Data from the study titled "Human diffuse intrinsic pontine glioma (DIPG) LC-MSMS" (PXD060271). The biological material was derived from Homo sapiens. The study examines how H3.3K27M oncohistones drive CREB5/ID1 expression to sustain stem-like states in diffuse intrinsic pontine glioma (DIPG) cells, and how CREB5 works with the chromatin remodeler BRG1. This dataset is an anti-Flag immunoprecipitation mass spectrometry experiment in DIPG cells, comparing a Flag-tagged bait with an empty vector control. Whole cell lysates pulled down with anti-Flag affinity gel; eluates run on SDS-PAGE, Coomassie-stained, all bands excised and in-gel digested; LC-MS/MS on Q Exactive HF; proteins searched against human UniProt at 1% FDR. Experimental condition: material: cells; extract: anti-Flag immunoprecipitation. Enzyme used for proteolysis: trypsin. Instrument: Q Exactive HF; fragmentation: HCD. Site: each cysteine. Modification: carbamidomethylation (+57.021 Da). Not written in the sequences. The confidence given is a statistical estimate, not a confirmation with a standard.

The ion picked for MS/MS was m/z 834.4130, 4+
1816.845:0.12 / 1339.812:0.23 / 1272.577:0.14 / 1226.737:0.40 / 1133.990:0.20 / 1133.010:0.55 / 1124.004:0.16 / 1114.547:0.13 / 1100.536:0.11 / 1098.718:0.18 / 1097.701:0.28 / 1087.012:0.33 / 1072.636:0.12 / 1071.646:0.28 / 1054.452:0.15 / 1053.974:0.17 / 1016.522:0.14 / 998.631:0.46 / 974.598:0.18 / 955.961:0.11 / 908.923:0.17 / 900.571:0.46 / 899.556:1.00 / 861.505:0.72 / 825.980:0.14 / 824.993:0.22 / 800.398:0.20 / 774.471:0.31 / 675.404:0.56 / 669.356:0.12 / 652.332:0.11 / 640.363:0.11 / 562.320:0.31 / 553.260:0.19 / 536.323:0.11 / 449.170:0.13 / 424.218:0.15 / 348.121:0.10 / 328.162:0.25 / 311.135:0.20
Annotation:
mz,ion
348.121,b3
449.170,b4
536.323,y10^2
562.320,y5
675.404,y6
774.471,y7
861.505,y8
1071.646,y10
Sequences that fit:
1. SEMTP(ox)EELQKREEEEFN(-nh3)TGPLSVLTQSVK	less likely
2. SEM(ox)TPEELQKREEEEFN(-nh3)TGPLSVLTQSVK	less likely
Positional isomers that this scan does not fully resolve.
Measured neutral mass: 3333.623 Da